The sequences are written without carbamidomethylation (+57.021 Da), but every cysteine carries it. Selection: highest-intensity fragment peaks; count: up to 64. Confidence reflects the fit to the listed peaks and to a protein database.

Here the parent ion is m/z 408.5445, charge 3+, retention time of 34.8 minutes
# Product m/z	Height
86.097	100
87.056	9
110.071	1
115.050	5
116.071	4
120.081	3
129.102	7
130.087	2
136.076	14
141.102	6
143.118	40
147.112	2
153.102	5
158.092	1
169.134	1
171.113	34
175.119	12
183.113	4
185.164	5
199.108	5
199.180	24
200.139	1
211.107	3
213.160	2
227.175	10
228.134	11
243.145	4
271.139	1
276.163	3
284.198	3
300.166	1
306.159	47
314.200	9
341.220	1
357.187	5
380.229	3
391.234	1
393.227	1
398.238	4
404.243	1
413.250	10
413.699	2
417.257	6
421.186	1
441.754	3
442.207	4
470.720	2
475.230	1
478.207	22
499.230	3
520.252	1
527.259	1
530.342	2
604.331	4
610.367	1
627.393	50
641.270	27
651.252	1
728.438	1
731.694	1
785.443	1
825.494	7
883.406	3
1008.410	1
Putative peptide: ILNK(gg)YGDMR
Match confidence: high
Mods: a diglycine remnant of ubiquitin on K4 | Monoisotopic mass: 1222.6128 Da | Precursor error: -1.0 ppm | Explained intensity: 54% | Bonds covered: 7 of 8 | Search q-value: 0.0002 | Residues whose order the peaks leave open: none
Labelled peaks: Imm-L/I = 86.097; y2 = 306.159; y5 = 641.270; a2 = 199.180; y4 = 478.207; Imm-Y = 136.076; y1 = 175.119; int(LN) = 228.134; b2 = 227.175; Imm-N = 87.056; int(NK(gg)) = 357.187; y6++ = 442.207; y7++ = 499.230; y6 = 883.406; y3 = 421.186; y1-NH3 = 158.092; int(LN-CO) = 200.139; b3 = 341.220; int(NK(gg)Y) = 520.252

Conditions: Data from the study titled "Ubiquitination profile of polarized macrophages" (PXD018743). Species sampled: Mus musculus. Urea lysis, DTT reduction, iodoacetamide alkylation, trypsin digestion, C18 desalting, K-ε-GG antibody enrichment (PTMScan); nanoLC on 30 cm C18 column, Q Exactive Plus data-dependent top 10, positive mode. Sample conditions: material: macrophages; treatment: interleukin-4; extract: K-ε-GG ubiquitin remnant peptide enrichment. The protein sample was treated with trypsin for digestion. Fragmentation: HCD.